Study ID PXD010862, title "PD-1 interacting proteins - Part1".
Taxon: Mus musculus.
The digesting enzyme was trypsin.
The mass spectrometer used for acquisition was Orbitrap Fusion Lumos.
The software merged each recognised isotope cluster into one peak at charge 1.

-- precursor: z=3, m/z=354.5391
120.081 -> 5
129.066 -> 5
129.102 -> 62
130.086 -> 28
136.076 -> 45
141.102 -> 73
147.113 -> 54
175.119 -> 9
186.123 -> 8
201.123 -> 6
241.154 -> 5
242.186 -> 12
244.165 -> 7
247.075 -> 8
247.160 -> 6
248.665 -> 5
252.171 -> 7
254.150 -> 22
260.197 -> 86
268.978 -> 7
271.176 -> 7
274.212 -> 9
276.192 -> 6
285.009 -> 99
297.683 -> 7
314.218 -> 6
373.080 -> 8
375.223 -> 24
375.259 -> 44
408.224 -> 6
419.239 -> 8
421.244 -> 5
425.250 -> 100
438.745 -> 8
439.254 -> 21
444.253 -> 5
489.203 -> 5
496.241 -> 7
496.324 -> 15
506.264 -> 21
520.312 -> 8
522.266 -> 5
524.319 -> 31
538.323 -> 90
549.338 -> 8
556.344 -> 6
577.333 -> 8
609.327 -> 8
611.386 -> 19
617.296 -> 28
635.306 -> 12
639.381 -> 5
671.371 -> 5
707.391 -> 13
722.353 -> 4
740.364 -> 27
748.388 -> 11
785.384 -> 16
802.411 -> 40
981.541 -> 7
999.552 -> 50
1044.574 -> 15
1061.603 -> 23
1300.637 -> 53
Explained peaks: y1 +K (147.113), y2 +L (260.197), y3 +D (375.223), y4 +M (506.264), y5 +E (635.306), y6 +L (748.388), y7^2 +K (438.745), b2 +K[+57.0215]K (314.218), b4 +LE (556.344), b6 +MD (802.411), y1-H2O (129.102), y1-NH3 (130.086), y2-H2O (242.186), y5-H2O (617.296), b6-NH3 (785.384), precursor (1061.603), int. LEMD (489.203)
Candidate: K[+57.0215]KLEMDLK 55%; [+57.0215]-KKLEMDLK 30%
The site of the modification is ambiguous.
Species: Mus musculus